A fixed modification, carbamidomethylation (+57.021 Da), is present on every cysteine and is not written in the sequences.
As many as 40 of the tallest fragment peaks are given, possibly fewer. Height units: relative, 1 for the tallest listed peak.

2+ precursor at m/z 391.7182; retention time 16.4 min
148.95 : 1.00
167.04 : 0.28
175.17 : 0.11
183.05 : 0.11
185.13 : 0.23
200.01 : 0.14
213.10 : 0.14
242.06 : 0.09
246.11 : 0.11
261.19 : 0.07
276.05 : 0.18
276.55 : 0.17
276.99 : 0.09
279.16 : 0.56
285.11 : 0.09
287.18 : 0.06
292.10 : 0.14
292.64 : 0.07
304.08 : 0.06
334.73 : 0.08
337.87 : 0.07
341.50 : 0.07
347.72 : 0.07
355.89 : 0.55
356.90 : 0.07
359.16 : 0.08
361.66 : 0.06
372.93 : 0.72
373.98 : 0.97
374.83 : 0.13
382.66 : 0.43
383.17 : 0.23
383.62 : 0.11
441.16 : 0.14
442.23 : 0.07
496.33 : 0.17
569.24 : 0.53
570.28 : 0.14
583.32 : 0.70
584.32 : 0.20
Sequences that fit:
1. AQSHIAR, firm
Modified residues: none
Mass error: +3.0 ppm
Explained intensity: 23%
Backbone bonds with an ion: 5 of 6
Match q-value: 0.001
Neutral mass: 781.422 Da
Fragment assignments: 175.17 (y1), 246.11 (y2), 359.16 (y3), 496.33 (y4), 583.32 (y5), 200.01 (b2), 287.18 (b3), 183.05 (b2-NH3), 382.66 (p-H2O++), 584.32 (y5 13C)

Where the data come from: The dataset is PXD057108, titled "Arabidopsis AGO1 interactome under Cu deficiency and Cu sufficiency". Species of origin: Arabidopsis thaliana. Recorded for this sample: strain: Col-0; material: seedlings; time: 12 days growth; extract: Strep-Tactin affinity purification of TST-AGO1 complexes. Peptides were produced with trypsin as the protease. MS instrument: Orbitrap Fusion | fragmentation: CID. Fragment m/z values are accurate only to about 0.5.